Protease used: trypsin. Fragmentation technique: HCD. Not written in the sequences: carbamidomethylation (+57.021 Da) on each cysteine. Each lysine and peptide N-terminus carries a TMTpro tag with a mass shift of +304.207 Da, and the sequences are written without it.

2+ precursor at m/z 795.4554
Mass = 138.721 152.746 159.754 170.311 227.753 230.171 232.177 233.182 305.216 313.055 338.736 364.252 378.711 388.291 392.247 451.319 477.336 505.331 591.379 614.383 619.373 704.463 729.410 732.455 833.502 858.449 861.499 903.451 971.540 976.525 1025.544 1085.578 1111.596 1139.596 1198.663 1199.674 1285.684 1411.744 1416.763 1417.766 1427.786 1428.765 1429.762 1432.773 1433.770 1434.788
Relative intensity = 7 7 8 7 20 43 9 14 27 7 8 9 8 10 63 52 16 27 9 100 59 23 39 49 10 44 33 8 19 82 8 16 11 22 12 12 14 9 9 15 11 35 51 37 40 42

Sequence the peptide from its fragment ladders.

The 2+ precursor at m/z 795.4554 corresponds to a neutral mass of 1588.896 Da.

y ions read from the C-terminal end; the starting point is water plus a proton (19.018):
y1 451.319: +432.301 = K(+304.21)
y2 614.383: +163.064 = Y
y3 729.410: +115.027 = D
y4 858.449: +129.039 = E
y5 971.540: +113.091 = L/I
y6 1085.578: +114.038 = N
y7 1198.663: +113.085 = L/I
MH+ - last y ion: 391.24 = S with the terminal +304.21

We read the b series from the N-terminus, starting from a proton (1.007):
b1 392.247: +391.240 = S with the terminal +304.21
b2 505.331: +113.084 = L/I
b3 619.373: +114.042 = N
b4 732.455: +113.082 = L/I
b5 861.499: +129.044 = E
b6 976.525: +115.026 = D
b7 1139.596: +163.071 = Y
Last b ion to whole peptide (MH+, less water): 432.30 = K(+304.21)

SLNLEDYK matches; calculated mass 1588.896 Da. The mass differences alone cannot distinguish L from I.

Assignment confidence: high, 99%
Fragment assignments:
305.22,tag ion
364.25,a1
392.25,b1
451.32,y1
477.34,a2
505.33,b2
591.38,a3
614.38,y2
619.37,b3
704.46,a4
729.41,y3
732.46,b4
833.50,a5
858.45,y4
861.50,b5
971.54,y5
976.53,b6
1085.58,y6
1111.60,a7
1139.60,b7
1198.66,y7
1199.67,y7 iso1